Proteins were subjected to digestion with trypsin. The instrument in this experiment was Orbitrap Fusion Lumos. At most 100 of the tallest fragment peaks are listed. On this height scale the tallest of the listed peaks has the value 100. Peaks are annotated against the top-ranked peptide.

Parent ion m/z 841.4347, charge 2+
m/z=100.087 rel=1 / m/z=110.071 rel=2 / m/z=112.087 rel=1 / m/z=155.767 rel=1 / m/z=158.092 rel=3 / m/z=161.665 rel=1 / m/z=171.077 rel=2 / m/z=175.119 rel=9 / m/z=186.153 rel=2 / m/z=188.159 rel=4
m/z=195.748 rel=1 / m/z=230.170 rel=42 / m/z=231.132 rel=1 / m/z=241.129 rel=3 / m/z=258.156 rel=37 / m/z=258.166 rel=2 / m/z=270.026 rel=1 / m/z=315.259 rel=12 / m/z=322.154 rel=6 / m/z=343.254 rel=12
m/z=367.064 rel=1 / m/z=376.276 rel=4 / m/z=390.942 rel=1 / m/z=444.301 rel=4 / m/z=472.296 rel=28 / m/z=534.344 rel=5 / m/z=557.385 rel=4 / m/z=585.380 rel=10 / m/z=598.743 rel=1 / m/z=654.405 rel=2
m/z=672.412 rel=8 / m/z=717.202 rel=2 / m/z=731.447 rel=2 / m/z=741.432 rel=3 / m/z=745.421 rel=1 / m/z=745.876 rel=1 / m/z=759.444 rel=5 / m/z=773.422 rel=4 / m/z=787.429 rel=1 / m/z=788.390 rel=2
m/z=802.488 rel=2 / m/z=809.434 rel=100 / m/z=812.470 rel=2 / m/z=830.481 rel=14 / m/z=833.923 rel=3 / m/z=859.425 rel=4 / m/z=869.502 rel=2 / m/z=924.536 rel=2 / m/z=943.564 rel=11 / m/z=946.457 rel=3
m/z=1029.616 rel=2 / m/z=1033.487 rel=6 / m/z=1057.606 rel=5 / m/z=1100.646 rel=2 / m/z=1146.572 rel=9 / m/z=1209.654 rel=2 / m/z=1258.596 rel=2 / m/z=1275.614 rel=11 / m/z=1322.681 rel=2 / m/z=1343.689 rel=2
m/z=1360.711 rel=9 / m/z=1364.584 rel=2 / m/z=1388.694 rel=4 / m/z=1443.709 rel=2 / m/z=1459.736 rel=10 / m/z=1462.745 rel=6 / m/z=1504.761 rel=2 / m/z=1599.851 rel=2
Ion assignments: 175.119 -> y1 +R, 322.154 -> y2 +M(ox), 343.254 -> b1 +(tmt)-I, 472.296 -> b2 +E, 585.380 -> b3 +I, 672.412 -> b4 +S, 759.444 -> b5 +S, 830.481 -> b6 +A, 943.564 -> b7 +L, 1057.606 -> b8 +N, 1360.711 -> b11 +STD, 158.092 -> y1-NH3, 258.156 -> y2-CH4SO, 788.390 -> y7-CH4SO, 859.425 -> y8-CH4SO, 946.457 -> y9-CH4SO, 1033.487 -> y10-CH4SO, 1146.572 -> y11-CH4SO, 1275.614 -> y12-CH4SO, 654.405 -> b4-H2O, 741.432 -> b5-H2O, 812.470 -> b6-H2O, 1343.689 -> b11-NH3, 315.259 -> a1, 444.301 -> a2, 557.385 -> a3, 731.447 -> a5, 802.488 -> a6, 1029.616 -> a8, 809.434 -> parent-CH4SO++, 112.087 -> immonium R-NH3, 230.170 -> whole tag
Interpretation: (tmt)-IEISSALNSTDM(ox)R
P(correct): 0.99
Runners-up: none close
Chemical formula: C66[13C]4H121N18[15N]O26S | Calculated mass: 1680.8555 Da | Bond coverage: 10 of 12 | Order taken from the database: S9-D11